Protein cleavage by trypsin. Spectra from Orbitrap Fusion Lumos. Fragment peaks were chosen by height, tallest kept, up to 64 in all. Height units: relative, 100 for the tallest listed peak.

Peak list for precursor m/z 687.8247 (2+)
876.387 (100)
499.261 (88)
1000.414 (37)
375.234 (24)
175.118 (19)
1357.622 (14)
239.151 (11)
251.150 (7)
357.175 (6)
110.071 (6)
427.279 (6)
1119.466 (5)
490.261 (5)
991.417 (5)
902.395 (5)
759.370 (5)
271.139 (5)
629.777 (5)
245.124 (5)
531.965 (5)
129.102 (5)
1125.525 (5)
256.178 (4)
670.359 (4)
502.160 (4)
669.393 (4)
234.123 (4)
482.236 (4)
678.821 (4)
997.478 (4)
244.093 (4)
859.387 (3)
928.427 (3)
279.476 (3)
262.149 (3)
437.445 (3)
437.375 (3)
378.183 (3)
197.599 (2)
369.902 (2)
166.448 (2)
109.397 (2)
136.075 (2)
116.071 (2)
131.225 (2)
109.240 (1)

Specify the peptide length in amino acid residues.
A total of 11 residues.

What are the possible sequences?
VRQDPC(+57.02)EDISR
Probability correct: 0.99

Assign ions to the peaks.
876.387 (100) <y7+>
499.261 (88) <b4+>
1000.414 (37) <b8+>
375.234 (24) <y3+>
175.118 (19) <y1+>
1357.622 (14) <?>
239.151 (11) <b2-NH3+>
251.150 (7) <?>
357.175 (6) <?>
110.071 (6) <?>
427.279 (6) <?>
1119.466 (5) <y9+>
490.261 (5) <y4+>
991.417 (5) <y8+>
902.395 (5) <?>
759.370 (5) <?>
271.139 (5) <?>
629.777 (5) <y10-NH3++>
245.124 (5) <y2-NH3+>
531.965 (5) <?>
129.102 (5) <?>
1125.525 (5) <?>
256.178 (4) <b2+>
670.359 (4) <?>
502.160 (4) <internal DPC(+57.02)E>
669.393 (4) <?>
234.123 (4) <?>
482.236 (4) <b4-NH3+>
678.821 (4) <parent-H2O++>
997.478 (4) <?>
244.093 (4) <internal QD>
859.387 (3) <?>
928.427 (3) <?>
279.476 (3) <?>
262.149 (3) <y2+>
437.445 (3) <?>
437.375 (3) <?>
378.183 (3) <?>
197.599 (2) <?>
369.902 (2) <?>
166.448 (2) <?>
109.397 (2) <?>
136.075 (2) <?>
116.071 (2) <?>
131.225 (2) <?>
109.240 (1) <?>

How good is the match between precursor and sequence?
Using the theoretical m/z of 687.8252, one obtains an error of -0.7 ppm.

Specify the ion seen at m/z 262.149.
Peak at m/z 262.149, assigned y2+: the last 2 residues (SR), charge 1+.

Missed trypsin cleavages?
The count is 1, after R2.